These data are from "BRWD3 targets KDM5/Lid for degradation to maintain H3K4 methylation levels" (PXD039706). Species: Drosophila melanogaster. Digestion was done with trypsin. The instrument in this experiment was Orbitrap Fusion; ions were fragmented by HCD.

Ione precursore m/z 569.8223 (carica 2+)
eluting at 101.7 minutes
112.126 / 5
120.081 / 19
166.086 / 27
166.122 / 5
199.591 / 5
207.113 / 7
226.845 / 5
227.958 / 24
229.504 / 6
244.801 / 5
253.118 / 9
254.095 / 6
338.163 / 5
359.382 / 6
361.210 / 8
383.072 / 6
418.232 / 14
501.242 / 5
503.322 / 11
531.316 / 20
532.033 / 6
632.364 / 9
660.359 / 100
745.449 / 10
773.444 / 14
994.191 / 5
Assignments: 166.086 [y1 +F]; 253.118 [y2 +S]; 361.210 [b1 +[TMT6plex]-M]; 418.232 [b2 +G]; 531.316 [b3 +I]; 660.359 [b4 +E]; 773.444 [b5 +I]; 503.322 [a3]; 632.364 [a4]; 745.449 [a5]; 120.081 [imm. F]
ID: [TMT6plex]-MGIEILSF
Probability: 0.99
Elemental formula: C50[13C]4H88N9[15N]O14S | Calculated monoisotopic mass: 1137.6307 Da | Precursor mass error: -0.5 ppm | Bonds covered: 7 of 7 | Protein's organism: Drosophila melanogaster | Precursor neutral mass: 1137.630 Da | Termini: one end was not made by the enzyme | Order not fixed by the main ion series: none